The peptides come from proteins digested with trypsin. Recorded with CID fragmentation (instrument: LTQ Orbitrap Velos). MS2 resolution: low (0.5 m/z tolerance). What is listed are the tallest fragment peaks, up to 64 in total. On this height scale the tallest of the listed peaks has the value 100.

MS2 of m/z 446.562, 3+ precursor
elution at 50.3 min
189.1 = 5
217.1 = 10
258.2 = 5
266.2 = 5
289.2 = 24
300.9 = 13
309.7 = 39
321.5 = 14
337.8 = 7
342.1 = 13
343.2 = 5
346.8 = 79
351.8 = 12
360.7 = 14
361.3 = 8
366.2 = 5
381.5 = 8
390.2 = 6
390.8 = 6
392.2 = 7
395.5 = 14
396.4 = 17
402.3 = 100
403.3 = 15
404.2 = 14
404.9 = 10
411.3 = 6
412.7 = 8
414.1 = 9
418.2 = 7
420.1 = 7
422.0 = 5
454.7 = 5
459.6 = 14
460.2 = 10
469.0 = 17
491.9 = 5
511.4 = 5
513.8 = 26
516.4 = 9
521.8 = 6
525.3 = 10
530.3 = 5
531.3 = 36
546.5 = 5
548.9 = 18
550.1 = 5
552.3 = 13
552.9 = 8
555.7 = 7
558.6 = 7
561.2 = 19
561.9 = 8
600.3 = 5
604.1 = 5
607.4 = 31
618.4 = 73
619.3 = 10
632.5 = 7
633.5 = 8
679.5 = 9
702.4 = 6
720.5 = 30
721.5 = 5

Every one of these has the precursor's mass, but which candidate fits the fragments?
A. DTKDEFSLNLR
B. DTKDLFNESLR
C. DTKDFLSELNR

Best fit: C

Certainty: very high
Fragment assignments:
  189.1 a2
  217.1 b2
  266.2 y4^2+
  289.2 y2
  309.7 y5^2+
  351.8 b6-H2O^2+
  395.5 b7-H2O^2+
  402.3 y3
  403.3 y3 M+1
  460.2 b4
  469.0 b8^2+
  516.4 b9-H2O^2+
  525.3 b9^2+
  531.3 y4
  600.3 y5-H2O
  607.4 b5
  618.4 y5
  619.3 y5 M+1
  702.4 b6-H2O
  720.5 b6
  721.5 b6 M+1